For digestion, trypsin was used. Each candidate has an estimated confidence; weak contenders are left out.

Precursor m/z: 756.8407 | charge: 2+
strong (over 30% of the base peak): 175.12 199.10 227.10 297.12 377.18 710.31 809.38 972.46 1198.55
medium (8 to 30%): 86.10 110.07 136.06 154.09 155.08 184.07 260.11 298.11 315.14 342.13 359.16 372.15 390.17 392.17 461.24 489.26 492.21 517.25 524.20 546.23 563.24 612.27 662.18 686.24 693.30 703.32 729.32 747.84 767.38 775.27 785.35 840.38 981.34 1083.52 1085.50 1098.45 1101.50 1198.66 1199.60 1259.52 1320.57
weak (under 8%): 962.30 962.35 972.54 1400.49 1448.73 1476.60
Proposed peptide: QADPEYVFADSDR (confidence 99%)
Mass error: +9.2 ppm
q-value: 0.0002
Order not fixed by the main ion series: Q1-D3, S11-D12
What each peak is: y10 (1198.55), y6 (710.31), y3 (377.18), b3-18 (297.12), y7 (809.38), y8 (972.46), y1 (175.12), y9 (1101.50), b3-17 (298.11), DPE internal (342.13), y3-18 (359.16), PEY internal (390.17), y5 (563.24), y4 (492.21), y6-17 (693.30), prec-18^2+ (747.84), b3 (315.14), b5-17 (524.20), y9-18 (1083.52), y5-17 (546.23), b7-18 (785.35), b12-18 (1320.57)